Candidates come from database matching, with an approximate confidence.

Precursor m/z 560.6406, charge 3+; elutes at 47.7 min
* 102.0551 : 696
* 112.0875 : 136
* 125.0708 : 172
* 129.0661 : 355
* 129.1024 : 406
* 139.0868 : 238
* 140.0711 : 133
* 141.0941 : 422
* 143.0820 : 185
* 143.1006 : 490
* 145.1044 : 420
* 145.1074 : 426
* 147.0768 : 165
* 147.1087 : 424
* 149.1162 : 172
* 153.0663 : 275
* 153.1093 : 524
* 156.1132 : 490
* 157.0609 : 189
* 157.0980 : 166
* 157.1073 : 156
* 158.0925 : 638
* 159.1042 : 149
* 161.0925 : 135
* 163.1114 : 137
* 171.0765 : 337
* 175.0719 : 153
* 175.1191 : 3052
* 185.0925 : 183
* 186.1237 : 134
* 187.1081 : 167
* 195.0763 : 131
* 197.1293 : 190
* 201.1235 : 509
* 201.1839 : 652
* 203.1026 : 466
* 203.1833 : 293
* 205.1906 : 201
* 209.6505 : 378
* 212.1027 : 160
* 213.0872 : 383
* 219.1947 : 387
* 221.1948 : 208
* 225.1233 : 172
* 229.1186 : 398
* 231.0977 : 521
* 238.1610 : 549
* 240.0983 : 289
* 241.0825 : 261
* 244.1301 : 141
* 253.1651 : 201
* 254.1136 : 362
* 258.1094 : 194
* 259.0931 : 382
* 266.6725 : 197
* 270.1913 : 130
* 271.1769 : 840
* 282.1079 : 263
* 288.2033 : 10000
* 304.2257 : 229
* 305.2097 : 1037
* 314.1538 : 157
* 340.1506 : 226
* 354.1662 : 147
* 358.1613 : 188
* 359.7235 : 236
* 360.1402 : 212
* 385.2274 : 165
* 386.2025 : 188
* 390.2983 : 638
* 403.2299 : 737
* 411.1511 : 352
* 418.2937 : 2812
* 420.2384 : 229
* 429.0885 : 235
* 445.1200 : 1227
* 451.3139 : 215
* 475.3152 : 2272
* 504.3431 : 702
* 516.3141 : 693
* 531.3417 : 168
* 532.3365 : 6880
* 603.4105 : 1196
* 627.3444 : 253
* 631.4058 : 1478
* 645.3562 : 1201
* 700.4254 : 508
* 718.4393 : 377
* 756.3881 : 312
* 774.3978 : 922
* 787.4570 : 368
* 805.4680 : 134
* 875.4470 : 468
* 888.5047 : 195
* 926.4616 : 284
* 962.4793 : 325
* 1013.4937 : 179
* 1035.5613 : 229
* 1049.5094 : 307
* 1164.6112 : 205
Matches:
- [iTRAQ8plex]-LGGVSSTEELDIR, 99%
PTMs: an iTRAQ 8-plex tag on the N-terminus | Matched intensity: 76% | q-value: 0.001 | Measured neutral mass: 1678.900 Da | Order not shown by the fragments: none
Explained peaks: 288.2033 y2, 532.3365 b3, 175.1191 y1, 418.2937 b1, 475.3152 b2, 631.4058 b4, 645.3562 y5, 603.4105 a4, 305.2097 tag ion, 774.3978 y6, 271.1769 y2-NH3, 403.2299 y3, 504.3431 a3, 102.0551 immonium E, 516.3141 y4, 158.0925 y1-NH3, 390.2983 a1, 231.0977 internal TE, 201.1235 internal LD-CO, 700.4254 b5-H2O, 875.4470 y7, 203.1026 internal TE-CO, 129.1024 internal GV-CO, 229.1186 internal LD, 213.0872 internal TE-H2O, 259.0931 internal EE, 718.4393 b5, 787.4570 b6-H2O, 962.4793 y8, 756.3881 y6-H2O, 1049.5094 y9, 241.0825 internal EE-H2O, 627.3444 y5-H2O, 1035.5613 b8, 340.1506 internal ELD-H2O, 360.1402 internal TEE, 1164.6112 b9, 888.5047 b7-H2O, 157.0609 internal SS-H2O, 358.1613 internal ELD, 386.2025 y3-NH3, 187.1081 internal VS, 157.0980 internal GV, 147.0768 internal SS-CO, 157.1073 y1-H2O, 175.0719 internal SS, 244.1301 internal GVS, 112.0875 immonium R-NH3, 805.4680 b6, 270.1913 y2-H2O

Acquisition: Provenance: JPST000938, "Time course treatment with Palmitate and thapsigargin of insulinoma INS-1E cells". The sample was obtained from Rattus rattus. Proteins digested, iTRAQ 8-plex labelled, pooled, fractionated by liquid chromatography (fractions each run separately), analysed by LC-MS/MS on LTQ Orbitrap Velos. Protease used: trypsin. Precursors were fragmented using HCD; instrument: LTQ Orbitrap Velos.